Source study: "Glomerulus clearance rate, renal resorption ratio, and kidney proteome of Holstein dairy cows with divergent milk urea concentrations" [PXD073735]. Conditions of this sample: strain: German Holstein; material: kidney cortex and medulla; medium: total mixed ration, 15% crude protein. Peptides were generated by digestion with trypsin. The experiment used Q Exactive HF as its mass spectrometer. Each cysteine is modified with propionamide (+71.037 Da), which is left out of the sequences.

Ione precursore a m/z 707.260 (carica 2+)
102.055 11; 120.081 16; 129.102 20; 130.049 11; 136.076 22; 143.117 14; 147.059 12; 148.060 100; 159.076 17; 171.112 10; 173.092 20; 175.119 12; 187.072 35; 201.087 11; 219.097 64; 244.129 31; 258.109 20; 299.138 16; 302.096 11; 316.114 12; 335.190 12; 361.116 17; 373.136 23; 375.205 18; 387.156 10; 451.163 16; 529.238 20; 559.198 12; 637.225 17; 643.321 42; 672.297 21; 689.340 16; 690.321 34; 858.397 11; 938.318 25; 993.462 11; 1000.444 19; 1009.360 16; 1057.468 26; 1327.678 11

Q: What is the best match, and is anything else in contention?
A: FECGEGEDAADAE
Probability: 0.99
Lower-ranked matches: none close

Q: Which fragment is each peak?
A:
102.055: Imm-E
120.081: Imm-F
130.049: y1-H2O
148.060: y1
201.087: y2-H2O
219.097: y2
258.109: int(DAA)
302.096: int(GED)
316.114: y3-H2O
361.116: int(ECG)
373.136: int(GEGE)
451.163: b3
637.225: b5
938.318: b8
1009.360: b9

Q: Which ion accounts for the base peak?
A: m/z 148.060 is identified as y1, representing the last residue (E), charge 1+.